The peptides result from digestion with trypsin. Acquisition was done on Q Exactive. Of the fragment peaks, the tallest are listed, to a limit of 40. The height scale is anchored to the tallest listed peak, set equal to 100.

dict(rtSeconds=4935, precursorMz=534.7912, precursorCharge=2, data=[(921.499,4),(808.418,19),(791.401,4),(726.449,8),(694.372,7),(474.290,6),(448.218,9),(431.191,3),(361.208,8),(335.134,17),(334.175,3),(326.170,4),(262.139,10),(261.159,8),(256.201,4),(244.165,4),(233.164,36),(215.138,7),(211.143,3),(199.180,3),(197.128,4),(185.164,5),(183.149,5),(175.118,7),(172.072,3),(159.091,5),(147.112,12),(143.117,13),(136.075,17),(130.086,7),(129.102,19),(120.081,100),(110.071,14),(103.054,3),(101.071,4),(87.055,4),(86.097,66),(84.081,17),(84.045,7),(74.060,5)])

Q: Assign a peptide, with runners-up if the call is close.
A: FLNGYLVDK
Match probability: 99%

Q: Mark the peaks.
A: K-NH3 immonium 84.081, L/I immonium 86.097, N immonium 87.055, F immonium 120.081, y1-H2O 129.102, y1-NH3 130.086, Y immonium 136.075, y1 147.112, int. NG 172.072, a2 233.164, b2 261.159, y2 262.139, int. GYL 334.175, int. NGY 335.134, y3 361.208, int. LNGY 448.218, y4 474.290, y6 694.372, y7 808.418, y8 921.499